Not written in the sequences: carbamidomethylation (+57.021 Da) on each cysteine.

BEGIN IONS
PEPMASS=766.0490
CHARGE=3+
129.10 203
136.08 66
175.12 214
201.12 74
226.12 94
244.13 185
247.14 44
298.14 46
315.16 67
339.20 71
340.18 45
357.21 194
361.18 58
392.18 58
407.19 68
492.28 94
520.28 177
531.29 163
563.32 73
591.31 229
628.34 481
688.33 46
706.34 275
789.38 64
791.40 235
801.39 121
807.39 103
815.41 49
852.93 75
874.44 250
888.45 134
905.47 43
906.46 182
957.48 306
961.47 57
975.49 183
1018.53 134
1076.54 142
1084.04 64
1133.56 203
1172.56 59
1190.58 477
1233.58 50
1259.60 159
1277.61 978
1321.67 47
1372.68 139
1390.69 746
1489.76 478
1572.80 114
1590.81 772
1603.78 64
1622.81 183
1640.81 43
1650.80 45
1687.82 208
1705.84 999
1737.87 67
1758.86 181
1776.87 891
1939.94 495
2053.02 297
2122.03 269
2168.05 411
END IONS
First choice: KDLFAN[Ammonia-loss]TVLSGGSTMYPGIADR
Confidence: long shot
Could also be: n/a
Labelled peaks:
immonium Y 136.08
y1 175.12
b2-H2O 226.12
b2 244.13
int(N[Ammonia-loss]TV) 298.14
int(LSGG) 315.16
b3-H2O 339.20
b3-NH3 340.18
b3 357.21
y3 361.18
y5 531.29
y6 628.34
y7 791.40
b21 2122.03

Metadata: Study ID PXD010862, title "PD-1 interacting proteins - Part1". The sample was obtained from Mus musculus. Experimental condition: material: CD4+ effector T cells; extract: Strep-Tactin affinity purification of PD-1 complexes. Enzyme used for proteolysis: trypsin. Analysis was carried out on Orbitrap Fusion Lumos. These are deconvoluted peaks, so an ion of higher charge, the precursor included, can appear at its 1+ m/z.